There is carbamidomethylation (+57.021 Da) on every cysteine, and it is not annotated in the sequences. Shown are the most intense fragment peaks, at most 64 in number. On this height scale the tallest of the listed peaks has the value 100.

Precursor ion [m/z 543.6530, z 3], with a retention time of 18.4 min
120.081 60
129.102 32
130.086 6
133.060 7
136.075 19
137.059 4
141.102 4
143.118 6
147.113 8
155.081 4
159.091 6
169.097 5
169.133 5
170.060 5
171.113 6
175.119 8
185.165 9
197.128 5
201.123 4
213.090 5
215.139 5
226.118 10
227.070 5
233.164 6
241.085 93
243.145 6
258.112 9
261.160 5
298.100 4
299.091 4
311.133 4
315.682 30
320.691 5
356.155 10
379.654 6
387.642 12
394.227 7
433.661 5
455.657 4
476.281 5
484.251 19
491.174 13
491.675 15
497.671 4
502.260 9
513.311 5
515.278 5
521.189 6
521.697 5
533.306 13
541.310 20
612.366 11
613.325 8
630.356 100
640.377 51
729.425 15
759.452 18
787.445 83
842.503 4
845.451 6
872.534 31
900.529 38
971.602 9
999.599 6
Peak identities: y(1)+ at 147.113, y(4)+ at 476.281, y(5)+ at 533.306, y(6)+ at 630.356, y(6)++ at 315.682, y(7)+ at 729.425, y(8)+ at 842.503, b(5)+ at 541.310, b(6)+ at 640.377, b(6)++ at 320.691, b(7)+ at 787.445, b(7)++ at 394.227, b(8)+ at 900.529, b(9)+ at 999.599, y(1)-H2O+ at 129.102, y(1)-NH3+ at 130.086, y(6)-NH3+ at 613.325, a(5)+ at 513.311, a(7)+ at 759.452, a(8)+ at 872.534, a(9)+ at 971.602, internal PG at 155.081, internal VP-CO at 169.133, internal VP at 197.128, internal FI-CO at 233.164, internal NK at 243.145, internal FI at 261.160, internal PGSN at 356.155, internal PGSNK at 484.251, imm F at 120.081
Best hit: RPTSVVFIVPGSNKK
Estimated probability: 99%
Mods: none | Formula: C74H125N21O20 | Precursor error: -2.3 ppm | Intensity explained: 65% | Cleavages seen: 8 of 14 | Neutral mass: 1627.937 Da | Stretches of unproven order: R1-V5, S12-K14

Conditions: Species sampled: Saccharomyces cerevisiae. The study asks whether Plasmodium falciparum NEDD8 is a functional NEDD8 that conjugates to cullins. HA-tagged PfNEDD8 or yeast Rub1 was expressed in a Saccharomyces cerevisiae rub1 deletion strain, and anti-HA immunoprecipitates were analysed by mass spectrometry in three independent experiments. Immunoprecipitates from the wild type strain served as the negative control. Recorded for this sample: strain: BY4741; material: anti-HA immunoprecipitate of cell lysate; genotype: rub1 deletion expressing HA-tagged P. falciparum NEDD8; treatment: anti-HA immunoprecipitation; medium: YPD; extract: in-gel tryptic digest. The protein sample was treated with trypsin for digestion. Instrument = Q Exactive HF; fragmentation = HCD.